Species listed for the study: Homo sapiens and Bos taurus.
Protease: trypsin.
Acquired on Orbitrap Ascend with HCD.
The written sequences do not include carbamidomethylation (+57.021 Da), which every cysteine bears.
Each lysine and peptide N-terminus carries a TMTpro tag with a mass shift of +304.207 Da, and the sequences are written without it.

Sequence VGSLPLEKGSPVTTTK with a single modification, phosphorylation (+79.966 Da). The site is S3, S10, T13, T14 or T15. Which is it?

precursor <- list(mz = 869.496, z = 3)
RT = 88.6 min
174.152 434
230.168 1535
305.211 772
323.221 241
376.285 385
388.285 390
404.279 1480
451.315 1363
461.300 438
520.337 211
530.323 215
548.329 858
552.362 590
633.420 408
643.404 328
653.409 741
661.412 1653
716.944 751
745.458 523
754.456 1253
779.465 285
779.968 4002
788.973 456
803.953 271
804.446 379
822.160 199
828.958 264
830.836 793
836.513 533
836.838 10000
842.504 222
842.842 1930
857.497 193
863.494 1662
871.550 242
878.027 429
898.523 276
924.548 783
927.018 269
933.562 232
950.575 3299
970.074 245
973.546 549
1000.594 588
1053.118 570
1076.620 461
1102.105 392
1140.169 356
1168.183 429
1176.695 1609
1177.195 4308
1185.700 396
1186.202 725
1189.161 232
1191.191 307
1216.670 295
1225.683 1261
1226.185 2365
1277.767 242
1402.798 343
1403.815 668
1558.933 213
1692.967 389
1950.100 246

Ion(s) y4+ at 754.456, b12++ at 927.018 and y6+ at 950.575: match for S10, no match for T13. Ion evidence (y3+ at 653.409, y4+ at 754.456 and y6+ at 950.575) fits S10, not T14. A modification at S10 accounts for y3+ at 653.409, y4+ at 754.456 and y6+ at 950.575, whereas one at T15 does not. VGSLPLEKGS[+79.9663]PVTTTK, modified at S10.

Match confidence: 0.99
Assignments: y1+ = 451.315 | y2+ = 552.362 | y3+ = 653.409 | y4+ = 754.456 | y6+ = 950.575 | y9++ = 803.953 | y12++ = 973.546 | y15++ = 1102.105 | b1+ = 404.279 | b2+ = 461.300 | b3+ = 548.329 | b4+ = 661.412 | b6+ = 871.550 | b7+ = 1000.594 | b8++ = 716.944 | b9++ = 745.458 | b10++ = 828.958 | b12++ = 927.018 | y8-H3PO4+ = 1076.620 | y12-H3PO4++ = 924.548 | y15-H3PO4++ = 1053.118 | b3-H2O+ = 530.323 | b4-H2O+ = 643.404 | b10-H3PO4+ = 1558.933 | b10-H3PO4++ = 779.968 | b12-H3PO4++ = 878.027 | a1+ = 376.285 | a3+ = 520.337 | a4+ = 633.420 | precursor-H3PO4+++ = 836.838 | precursor-H2O+++ = 863.494 | cleaved tag = 305.211